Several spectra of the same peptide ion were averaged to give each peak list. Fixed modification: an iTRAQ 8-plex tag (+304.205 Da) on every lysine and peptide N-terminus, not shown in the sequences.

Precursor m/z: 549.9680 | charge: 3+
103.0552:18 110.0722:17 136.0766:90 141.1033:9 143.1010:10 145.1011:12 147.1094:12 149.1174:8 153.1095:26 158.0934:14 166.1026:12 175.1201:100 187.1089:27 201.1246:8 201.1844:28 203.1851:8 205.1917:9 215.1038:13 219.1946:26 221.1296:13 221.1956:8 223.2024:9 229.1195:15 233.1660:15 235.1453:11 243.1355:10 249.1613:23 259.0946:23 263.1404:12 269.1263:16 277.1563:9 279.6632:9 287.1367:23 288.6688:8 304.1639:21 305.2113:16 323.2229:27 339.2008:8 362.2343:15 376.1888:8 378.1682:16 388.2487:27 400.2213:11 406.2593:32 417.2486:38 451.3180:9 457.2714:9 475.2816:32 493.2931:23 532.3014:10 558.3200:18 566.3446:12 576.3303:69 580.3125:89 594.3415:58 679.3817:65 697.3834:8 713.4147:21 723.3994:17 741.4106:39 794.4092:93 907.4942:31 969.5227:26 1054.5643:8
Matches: {"TSTFLDVYIER": 0.99}
Bonds covered: 10 of 10 | Source protein: Formate acetyltransferase 1 (pflB, P09373) | Order not fixed by the main ion series: none
Fragment annotation:
- y1, 175.1201
- y2, 304.1639
- y3, 417.2486
- y4, 580.3125
- y5, 679.3817
- y6, 794.4092
- y7, 907.4942
- y8, 1054.5643
- b1, 406.2593
- b2, 493.2931
- b3, 594.3415
- b4, 741.4106
- b6, 969.5227
- y1-NH3, 158.0934
- y2-NH3, 287.1367
- y3-NH3, 400.2213
- b2-H2O, 475.2816
- b3-H2O, 576.3303
- b4-H2O, 723.3994
- a3, 566.3446
- a4, 713.4147
- internal-DV-CO, 187.1089
- internal-LD-CO, 201.1246
- internal-DV, 215.1038
- internal-LD, 229.1195
- internal-VY-CO, 235.1453
- internal-IE, 243.1355
- internal-YI-CO, 249.1613
- internal-VY, 263.1404
- internal-YI, 277.1563
- internal-FLD, 376.1888
- internal-DVY, 378.1682
- imm(Y), 136.0766
- whole tag, 305.2113

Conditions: Sample origin: Escherichia coli. MS/MS fragmentation: HCD.